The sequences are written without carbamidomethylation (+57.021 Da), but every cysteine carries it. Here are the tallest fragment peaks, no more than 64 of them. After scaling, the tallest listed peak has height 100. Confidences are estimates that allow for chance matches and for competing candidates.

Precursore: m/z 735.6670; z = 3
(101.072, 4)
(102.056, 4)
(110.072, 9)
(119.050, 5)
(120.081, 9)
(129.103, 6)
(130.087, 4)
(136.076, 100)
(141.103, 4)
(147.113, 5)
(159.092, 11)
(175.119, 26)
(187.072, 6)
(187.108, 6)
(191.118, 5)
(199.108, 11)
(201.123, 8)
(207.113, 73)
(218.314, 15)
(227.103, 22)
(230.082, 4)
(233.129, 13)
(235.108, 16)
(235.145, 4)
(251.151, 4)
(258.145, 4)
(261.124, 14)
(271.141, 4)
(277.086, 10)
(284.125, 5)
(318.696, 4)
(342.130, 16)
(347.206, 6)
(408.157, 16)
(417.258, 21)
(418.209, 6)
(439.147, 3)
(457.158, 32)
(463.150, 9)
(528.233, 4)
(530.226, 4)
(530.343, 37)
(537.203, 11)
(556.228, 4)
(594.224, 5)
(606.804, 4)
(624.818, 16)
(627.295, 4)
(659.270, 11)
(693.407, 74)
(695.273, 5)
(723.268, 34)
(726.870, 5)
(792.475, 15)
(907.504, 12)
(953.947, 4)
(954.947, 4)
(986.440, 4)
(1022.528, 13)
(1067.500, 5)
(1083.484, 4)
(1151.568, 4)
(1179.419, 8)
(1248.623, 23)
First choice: AYPYM(+15.99)EGEPEDDVYLK(+114.04)R, very high
Modified residues: oxidation on M5 and a diglycine remnant of ubiquitin on K16; Calculated monoisotopic mass: 2203.9732 Da; Error: +2.7 ppm; Matched intensity: 77%; Backbone bonds with an ion: 10 of 16; Neutral mass: 2203.979 Da
Fragment annotation:
| m/z | ion |
|---|---|
| 175.119 | y1 |
| 417.258 | y2 |
| 530.343 | y3 |
| 693.407 | y4 |
| 347.206 | y4^2 |
| 792.475 | y5 |
| 907.504 | y6 |
| 1022.528 | y7 |
| 1151.568 | y8 |
| 1248.623 | y9 |
| 624.818 | y9^2 |
| 235.108 | b2 |
| 207.113 | a2 |
| 187.072 | internal-EG |
| 199.108 | internal-EP-CO |
| 227.103 | internal-EP |
| 233.129 | internal-YP-CO |
| 261.124 | internal-YP |
| 277.086 | internal-M(+15.99)E |
| 284.125 | internal-GEP |
| 342.130 | internal-PED |
| 408.157 | internal-PYM(+15.99) |
| 457.158 | internal-PEDD |
| 463.150 | internal-M(+15.99)EGE |
| 537.203 | internal-PYM(+15.99)E |
| 556.228 | internal-PEDDV |
| 594.224 | internal-PYM(+15.99)EG |
| 723.268 | internal-PYM(+15.99)EGE |
| 102.056 | imm(E) |
| 136.076 | imm(Y) |

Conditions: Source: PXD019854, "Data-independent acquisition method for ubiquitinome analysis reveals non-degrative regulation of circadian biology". Sample organism: Homo sapiens. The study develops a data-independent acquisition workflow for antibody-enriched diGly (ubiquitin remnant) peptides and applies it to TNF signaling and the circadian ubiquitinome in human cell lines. Recorded for this sample: strain: U2OS; material: cells; treatment: MG132 (proteasome inhibitor); dose: 10 µM; time: 4 h; medium: DMEM with 10% fetal bovine serum; extract: diGly (K-ε-GG) antibody enrichment; fraction: pool P2. Enzymatic digestion was performed using trypsin. Precursors were fragmented using HCD; instrument: Q Exactive.